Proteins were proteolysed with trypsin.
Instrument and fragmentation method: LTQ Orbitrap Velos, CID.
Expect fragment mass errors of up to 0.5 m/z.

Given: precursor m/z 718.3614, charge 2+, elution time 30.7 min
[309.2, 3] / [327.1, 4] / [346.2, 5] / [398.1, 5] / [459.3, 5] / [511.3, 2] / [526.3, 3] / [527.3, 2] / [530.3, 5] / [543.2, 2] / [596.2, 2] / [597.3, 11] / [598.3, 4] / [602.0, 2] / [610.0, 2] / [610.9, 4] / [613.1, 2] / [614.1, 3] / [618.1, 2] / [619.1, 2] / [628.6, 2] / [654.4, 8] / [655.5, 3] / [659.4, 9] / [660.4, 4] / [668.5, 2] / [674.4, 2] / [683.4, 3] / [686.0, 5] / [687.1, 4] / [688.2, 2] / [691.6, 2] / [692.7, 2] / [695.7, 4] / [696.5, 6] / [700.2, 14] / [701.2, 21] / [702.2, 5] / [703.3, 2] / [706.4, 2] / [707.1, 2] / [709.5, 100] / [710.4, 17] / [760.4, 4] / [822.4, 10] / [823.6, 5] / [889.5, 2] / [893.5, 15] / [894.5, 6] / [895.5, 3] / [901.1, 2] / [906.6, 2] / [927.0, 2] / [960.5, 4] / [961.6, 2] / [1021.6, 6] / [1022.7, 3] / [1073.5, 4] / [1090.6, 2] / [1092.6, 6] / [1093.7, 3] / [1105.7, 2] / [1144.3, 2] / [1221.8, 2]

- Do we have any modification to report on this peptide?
  Modifications to report: none.

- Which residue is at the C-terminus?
  K, lysine.

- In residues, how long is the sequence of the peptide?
  Number of residues: 13.

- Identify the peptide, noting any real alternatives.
  QSQAQAYEALAQK - firm, 99%

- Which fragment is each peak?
  parent-H2O 2+ (709.5), y8 (893.5), b6-NH3 (597.3), y7 (822.4), y6 (659.4), y12 2+ (654.4), y8 isotope (894.5), y10 (1092.6), y9 (1021.6), y5 (530.3), y3 (346.2), y7 isotope (823.6), y4 (459.3), b4-NH3 (398.1), b7-NH3 (760.4), y6 isotope (660.4), b3-NH3 (327.1), b6-NH3 isotope (598.3), y11 2+ (610.9), b9-NH3 (960.5), b10-NH3 (1073.5), b5-NH3 (526.3), y9 isotope (1022.7), y10 isotope (1093.7), b5 (543.2), b10 (1090.6), b9-NH3 isotope (961.6)